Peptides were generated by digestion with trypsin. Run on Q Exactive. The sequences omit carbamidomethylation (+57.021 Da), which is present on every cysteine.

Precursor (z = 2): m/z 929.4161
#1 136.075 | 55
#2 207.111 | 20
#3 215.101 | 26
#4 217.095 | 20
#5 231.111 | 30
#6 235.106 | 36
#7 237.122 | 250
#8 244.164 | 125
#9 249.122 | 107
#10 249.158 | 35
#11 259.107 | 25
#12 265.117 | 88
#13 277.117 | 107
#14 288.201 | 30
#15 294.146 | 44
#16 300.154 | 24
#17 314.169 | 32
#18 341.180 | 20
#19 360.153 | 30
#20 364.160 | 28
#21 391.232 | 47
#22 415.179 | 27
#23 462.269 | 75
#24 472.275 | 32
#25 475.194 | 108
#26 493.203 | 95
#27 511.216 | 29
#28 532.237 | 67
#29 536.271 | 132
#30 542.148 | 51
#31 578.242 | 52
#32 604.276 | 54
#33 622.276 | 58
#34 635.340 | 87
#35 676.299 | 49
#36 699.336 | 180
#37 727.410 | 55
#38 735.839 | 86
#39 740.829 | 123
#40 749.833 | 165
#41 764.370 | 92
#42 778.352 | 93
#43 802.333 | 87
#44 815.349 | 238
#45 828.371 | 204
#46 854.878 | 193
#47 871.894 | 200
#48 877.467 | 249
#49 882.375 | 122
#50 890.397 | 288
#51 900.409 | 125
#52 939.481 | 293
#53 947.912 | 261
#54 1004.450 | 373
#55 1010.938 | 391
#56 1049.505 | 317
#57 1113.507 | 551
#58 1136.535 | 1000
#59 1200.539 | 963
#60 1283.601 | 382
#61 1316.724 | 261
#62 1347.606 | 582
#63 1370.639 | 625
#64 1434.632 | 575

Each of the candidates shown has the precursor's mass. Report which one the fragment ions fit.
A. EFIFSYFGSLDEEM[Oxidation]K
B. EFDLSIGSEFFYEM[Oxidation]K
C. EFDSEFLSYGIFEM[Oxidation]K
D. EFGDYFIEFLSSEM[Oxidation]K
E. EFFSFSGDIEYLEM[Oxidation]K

EFFSFSGDIEYLEM[Oxidation]K, listed as E. Match counts for b and y ions: 2 for A, 2 for B, 2 for C, 2 for D and 11 for E.

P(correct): 0.99
Fragment matches:
- 1136.535: y10-64
- 1200.539: y10
- 1370.639: y12-64
- 1347.606: y11
- 1434.632: y12
- 1113.507: y9
- 1283.601: y11-64
- 1049.505: y9-64
- 877.467: y7-64
- 828.371: y6
- 699.336: y5
- 536.271: y4
- 249.122: a2
- 277.117: b2
- 493.203: b4-18
- 635.340: y5-64
- 802.333: b7
- 136.075: immonium Y
- 294.146: y2
- 472.275: y4-64
- 511.216: b4
- 415.179: GDIE internal
- 259.107: b2-18